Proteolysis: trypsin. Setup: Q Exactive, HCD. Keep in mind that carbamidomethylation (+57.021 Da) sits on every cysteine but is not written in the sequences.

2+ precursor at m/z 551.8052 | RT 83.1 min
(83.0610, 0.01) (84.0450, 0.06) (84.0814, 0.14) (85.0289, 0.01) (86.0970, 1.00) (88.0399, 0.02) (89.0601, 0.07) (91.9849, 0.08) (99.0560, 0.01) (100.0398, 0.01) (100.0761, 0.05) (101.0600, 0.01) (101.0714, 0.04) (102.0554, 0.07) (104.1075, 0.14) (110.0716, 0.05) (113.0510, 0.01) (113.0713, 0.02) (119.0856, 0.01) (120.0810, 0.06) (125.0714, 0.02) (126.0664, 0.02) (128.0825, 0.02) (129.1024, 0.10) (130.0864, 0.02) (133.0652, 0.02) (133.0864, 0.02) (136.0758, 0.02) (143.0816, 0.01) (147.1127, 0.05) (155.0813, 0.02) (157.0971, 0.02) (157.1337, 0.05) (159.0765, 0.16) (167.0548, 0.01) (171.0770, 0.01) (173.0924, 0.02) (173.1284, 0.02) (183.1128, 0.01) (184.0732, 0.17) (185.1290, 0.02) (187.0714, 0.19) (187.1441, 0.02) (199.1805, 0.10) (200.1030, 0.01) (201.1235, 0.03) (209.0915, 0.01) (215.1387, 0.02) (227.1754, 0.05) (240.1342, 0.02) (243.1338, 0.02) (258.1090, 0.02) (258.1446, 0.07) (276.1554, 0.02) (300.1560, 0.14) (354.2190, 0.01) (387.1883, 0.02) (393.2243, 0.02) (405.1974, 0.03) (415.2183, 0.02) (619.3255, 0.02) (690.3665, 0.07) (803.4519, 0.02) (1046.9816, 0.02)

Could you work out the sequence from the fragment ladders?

Precursor record: m/z 551.8052 | charge 2+ | neutral mass 1101.596 Da.

y ladder, starting at 19.018 for water plus a proton, read from the C-terminus:
y1 147.1127: +128.0949 = K
y2 276.1554: +129.0427 = E
y3 405.1974: +129.0420 = E
y5 619.3255: +214.1281 = possibly L/I + T (order not shown)
y6 690.3665: +71.0410 = A
y7 803.4519: +113.0854 = L/I
Whole peptide (MH+) minus the last y ion: 299.15 = possibly L/I + W (order not shown)

The b-ion series, read from the N-terminus, with a start of 1.007 (one proton):
b ion 187.0714: +186.0641 = possibly W, or A + D, or E + G (order not shown)
b ion 300.1560: +113.0846 = L/I

These steps get as far as [186.0641 Da]LLA[214.1281 Da]EEK, leaving the gaps open. I and L are not distinguished.

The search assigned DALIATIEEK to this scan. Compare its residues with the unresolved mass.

DA accounts for the 186.0641 gap (calc. 186.064).
TI accounts for the 214.1281 gap (calc. 214.132).
The peptide's calculated mass is 1101.592 Da.

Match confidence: 99%
Identified fragments: 84.0450 = E-H2O immonium; 84.0814 = K-NH3 immonium; 86.0970 = L/I immonium; 88.0399 = a1; 102.0554 = E immonium; 129.1024 = y1-H2O; 130.0864 = y1-NH3; 147.1127 = y1; 155.0813 = AT-H2O internal; 157.1337 = AL-CO internal; 159.0765 = a2; 173.0924 = AT internal; 185.1290 = AL internal; 187.0714 = b2; 187.1441 = TI-CO internal; 199.1805 = LI-CO internal; 215.1387 = TI internal; 227.1754 = LI internal; 243.1338 = IE internal; 258.1446 = y2-H2O; 276.1554 = y2; 300.1560 = b3; 387.1883 = y3-H2O; 393.2243 = y7-H2O++; 405.1974 = y3; 415.2183 = ATIE internal; 619.3255 = y5; 690.3665 = y6; 803.4519 = y7